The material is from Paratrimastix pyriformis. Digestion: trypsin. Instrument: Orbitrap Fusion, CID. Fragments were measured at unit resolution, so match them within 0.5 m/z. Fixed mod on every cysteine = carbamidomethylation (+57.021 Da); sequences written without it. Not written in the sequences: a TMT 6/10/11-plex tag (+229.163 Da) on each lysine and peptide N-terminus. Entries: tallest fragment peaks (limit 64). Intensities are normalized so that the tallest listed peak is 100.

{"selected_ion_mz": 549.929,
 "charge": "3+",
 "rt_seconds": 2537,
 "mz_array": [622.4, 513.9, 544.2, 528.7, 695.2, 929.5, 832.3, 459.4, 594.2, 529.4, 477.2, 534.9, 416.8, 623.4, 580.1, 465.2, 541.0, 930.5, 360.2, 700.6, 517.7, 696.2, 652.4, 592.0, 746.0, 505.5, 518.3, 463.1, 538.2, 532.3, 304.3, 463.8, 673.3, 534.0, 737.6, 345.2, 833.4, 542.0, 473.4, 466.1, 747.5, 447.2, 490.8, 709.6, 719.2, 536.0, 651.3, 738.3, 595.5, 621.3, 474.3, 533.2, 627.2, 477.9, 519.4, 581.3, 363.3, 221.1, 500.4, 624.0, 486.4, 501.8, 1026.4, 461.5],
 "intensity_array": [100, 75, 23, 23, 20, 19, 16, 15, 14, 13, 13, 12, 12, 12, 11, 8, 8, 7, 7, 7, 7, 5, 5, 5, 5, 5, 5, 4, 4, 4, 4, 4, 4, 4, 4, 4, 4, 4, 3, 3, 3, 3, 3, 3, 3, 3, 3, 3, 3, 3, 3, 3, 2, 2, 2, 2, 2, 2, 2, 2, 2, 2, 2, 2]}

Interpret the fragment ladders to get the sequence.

Charge 3+ and m/z 549.929 put the neutral mass of the precursor at 1646.765 Da.

The y-ion series, read from the C-terminus, with a start of 19.018 (water plus a proton):
y ion 580.1: +561.1 = an open gap
y ion 695.2: +115.1 = D
y ion 832.3: +137.1 = H
y ion 929.5: +97.2 = P
y ion 1026.4: +96.9 = P
Beyond the last y ion, up to the whole peptide (MH+): 621.4 = an open gap

For the b series, read from the N-terminus and start from a proton (1.007):
b1 345.2: +344.2 = D with the terminal +229.16
b ion 459.4: +114.2 = a mass that would fit N, or G + G
b ion 622.4: +163.0 = Y

Partial sequence: D[114.2]YPPHD[561.1].

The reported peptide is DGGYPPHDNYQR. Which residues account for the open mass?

GG accounts for the 114.2 gap (calc. 114.043).
NYQR accounts for the 561.1 gap (calc. 561.266).
Total: 1646.764 Da calculated, 1646.765 Da from the precursor.

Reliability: confident
Peak annotations: 580.1 y4, 695.2 y5, 832.3 y6, 416.8 y6^2+, 929.5 y7, 465.2 y7^2+, 1026.4 y8, 513.9 y8^2+, 652.4 y11^2+, 345.2 b1, 459.4 b3, 622.4 b4, 477.2 b7^2+, 534.9 b8^2+, 673.3 b10^2+, 594.2 a4, 544.2 parent-H2O^3+, 581.3 y4 isotope, 623.4 b4 isotope, 696.2 y5 isotope, 833.4 y6 isotope, 930.5 y7 isotope